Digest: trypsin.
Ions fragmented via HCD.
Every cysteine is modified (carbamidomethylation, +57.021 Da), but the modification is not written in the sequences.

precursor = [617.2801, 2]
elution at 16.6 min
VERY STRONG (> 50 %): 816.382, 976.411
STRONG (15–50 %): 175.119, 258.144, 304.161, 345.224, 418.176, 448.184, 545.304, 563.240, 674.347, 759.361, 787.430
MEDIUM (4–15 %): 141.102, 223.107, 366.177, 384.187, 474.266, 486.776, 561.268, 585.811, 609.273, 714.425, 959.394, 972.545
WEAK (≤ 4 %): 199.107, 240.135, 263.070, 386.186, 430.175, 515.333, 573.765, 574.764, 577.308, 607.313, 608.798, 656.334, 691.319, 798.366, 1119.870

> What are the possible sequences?
[Acetyl]-SKCGPVGSDER, probability 90%; or SK[Acetyl]CGPVGSDER, probability 5%
The site of the modification is ambiguous.

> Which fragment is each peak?
y1+	175.119
b2-H2O+	240.135
b2+	258.144
y2+	304.161
b3+	418.176
y5+	563.240
y7+	759.361
y8-H2O+	798.366
y8+	816.382
y9-NH3+	959.394
y9+	976.411

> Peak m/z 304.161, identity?
Identity of m/z 304.161: y2+ - the last 2 residues (ER), charge 1+.

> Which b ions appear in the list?
b2 and b3.

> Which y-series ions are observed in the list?
y1, y2, y5, y7, y8 and y9.

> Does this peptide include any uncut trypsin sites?
The missed-cleavage count is 1, with no cut after K2.